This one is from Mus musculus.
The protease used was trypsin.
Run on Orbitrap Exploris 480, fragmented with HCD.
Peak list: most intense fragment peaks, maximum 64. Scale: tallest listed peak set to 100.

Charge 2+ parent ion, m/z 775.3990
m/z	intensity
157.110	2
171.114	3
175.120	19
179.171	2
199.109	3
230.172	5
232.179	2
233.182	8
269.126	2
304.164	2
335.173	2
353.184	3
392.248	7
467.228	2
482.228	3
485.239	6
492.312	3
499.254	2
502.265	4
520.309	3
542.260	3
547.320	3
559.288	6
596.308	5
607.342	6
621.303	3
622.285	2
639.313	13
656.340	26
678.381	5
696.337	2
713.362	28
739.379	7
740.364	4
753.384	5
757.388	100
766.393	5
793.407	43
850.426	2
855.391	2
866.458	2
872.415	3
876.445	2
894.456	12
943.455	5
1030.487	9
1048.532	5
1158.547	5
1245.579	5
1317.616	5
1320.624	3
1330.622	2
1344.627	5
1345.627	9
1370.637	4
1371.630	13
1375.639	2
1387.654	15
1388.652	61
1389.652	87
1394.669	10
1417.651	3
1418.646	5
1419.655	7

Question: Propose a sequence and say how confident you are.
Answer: [TMTpro]-SQSADTPGPTER - 0.99

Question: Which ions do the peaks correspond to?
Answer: 157.11 y1-H2O; 171.11 int. TP-CO; 175.12 y1; 199.11 int. TP; 304.16 y2; 353.18 int. TPGP; 392.25 b1; 482.23 int. PGPTE; 485.24 y4-NH3; 492.31 a2; 502.27 y4; 520.31 b2; 542.26 y5-NH3; 559.29 y5; 607.34 b3; 639.31 y6-NH3; 656.34 y6; 678.38 b4; 739.38 y7-H2O; 740.36 y7-NH3; 757.39 y7; 766.39 precursor-H2O++; 793.41 b5; 855.39 y8-NH3; 866.46 a6; 872.42 y8; 876.45 b6-H2O; 894.46 b6; 943.46 y9; 1030.49 y10; 1048.53 b8; 1158.55 y11

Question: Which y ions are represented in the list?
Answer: y1, y2, y4, y5, y6, y7, y8, y9, y10 and y11.